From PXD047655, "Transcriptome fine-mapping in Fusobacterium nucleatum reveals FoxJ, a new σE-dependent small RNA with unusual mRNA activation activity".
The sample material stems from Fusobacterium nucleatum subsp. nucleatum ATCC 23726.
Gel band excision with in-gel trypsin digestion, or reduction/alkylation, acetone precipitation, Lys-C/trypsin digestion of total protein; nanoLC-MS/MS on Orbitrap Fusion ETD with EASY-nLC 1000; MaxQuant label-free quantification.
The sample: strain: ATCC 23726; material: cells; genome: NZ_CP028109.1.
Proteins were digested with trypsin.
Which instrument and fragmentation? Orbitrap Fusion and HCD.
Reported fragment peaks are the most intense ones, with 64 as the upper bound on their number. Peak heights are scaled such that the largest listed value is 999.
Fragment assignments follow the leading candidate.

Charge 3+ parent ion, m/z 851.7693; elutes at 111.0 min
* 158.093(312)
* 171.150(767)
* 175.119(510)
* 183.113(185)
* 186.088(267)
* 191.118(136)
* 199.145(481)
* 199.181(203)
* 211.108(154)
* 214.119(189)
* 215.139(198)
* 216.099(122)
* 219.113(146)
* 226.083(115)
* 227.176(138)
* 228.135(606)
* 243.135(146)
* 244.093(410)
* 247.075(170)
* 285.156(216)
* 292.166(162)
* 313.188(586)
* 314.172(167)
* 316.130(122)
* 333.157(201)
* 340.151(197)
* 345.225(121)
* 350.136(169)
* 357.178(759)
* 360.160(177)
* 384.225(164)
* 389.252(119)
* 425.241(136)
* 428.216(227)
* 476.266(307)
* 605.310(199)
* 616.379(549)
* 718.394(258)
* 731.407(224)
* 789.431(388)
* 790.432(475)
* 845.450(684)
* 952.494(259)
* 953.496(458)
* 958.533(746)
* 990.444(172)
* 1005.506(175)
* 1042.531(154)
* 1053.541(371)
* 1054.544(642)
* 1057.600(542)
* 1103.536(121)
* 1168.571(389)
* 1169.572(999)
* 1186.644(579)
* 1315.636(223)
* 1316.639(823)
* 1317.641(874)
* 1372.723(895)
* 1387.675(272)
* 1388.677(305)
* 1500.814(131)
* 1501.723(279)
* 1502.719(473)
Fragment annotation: 175.119 -> y1, 389.252 -> y3, 616.379 -> y5, 731.407 -> y6, 845.450 -> y7, 958.533 -> y8, 1057.600 -> y9, 1186.644 -> y10, 1372.723 -> y11, 1500.814 -> y12, 1042.531 -> y17^2, 228.135 -> b2, 357.178 -> b3, 158.093 -> y1-NH3, 211.108 -> b2-NH3, 340.151 -> b3-NH3, 314.172 -> internal-ELA, 350.136 -> internal-FSD, 428.216 -> internal-NELA
ID: INELAFSDYKWEVLNDNLITR
Estimated confidence: near certain
Modifications: none
Molecular formula: C116H177N29O36
Calculated monoisotopic mass: 2552.2911 Da
Backbone bonds with an ion: 13 of 20
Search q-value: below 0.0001
Source protein: von Willebrand factor type A domain protein (HMPREF0397_0220, D5RAI5)
Protein's organism: Fusobacterium nucleatum
Precursor neutral mass: 2552.286 Da
Residues whose order the peaks leave open: I1-N2, A5-Y9, N17-L18, I19-T20